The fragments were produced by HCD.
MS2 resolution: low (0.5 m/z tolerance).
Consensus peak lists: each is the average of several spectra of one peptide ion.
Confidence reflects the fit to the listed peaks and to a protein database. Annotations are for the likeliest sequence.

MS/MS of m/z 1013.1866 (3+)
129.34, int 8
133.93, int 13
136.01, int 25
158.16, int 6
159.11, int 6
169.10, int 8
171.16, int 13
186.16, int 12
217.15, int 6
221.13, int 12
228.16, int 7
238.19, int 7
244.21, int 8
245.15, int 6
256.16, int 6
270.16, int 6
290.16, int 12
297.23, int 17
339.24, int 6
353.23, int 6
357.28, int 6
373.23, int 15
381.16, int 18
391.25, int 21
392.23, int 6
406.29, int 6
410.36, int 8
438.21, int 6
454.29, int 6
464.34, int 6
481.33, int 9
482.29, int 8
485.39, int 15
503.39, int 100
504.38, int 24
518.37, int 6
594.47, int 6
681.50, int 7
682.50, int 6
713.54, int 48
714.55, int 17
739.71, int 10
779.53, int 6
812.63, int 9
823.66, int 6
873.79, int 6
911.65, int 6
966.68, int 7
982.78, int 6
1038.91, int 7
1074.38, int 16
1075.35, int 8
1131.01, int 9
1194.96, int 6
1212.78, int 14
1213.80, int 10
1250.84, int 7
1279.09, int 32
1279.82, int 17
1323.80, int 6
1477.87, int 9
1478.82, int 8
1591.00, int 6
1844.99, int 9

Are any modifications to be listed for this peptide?
Yes - carbamidomethylation on C3.

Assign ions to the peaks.
y_4 (406.29) | y_5 (503.39) | y_7 (713.54) | y_7(2+) (357.28) | y_8 (812.63) | y_9 (911.65) | y_12 (1212.78) | y_14 (1477.87) | y_14(2+) (739.71) | y_15 (1591.00) | y_19(2+) (1038.91) | y_20(2+) (1074.38) | y_21(2+) (1131.01) | y_22(2+) (1194.96) | y_24(2+) (1279.09) | b_2 (221.13) | b_3 (381.16) | b_5(2+) (290.16) | y_5-H2O (485.39) | y_13-NH3 (1323.80) | b_4-H2O (464.34) | a_3 (353.23) | a_4 (454.29) | imm(W) (159.11) | y_5+i (504.38) | y_7+i (714.55) | y_12+i (1213.80) | y_14+i (1478.82)

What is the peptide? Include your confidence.
YGC(cam)TPAQLALSWVLHQGEDVVPIPGTTK
Confidence: secure, 99%

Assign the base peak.
m/z 503.39 represents y_5, namely the last 5 residues (PGTTK), charge 1+.

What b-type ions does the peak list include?
b2, b3 and b5.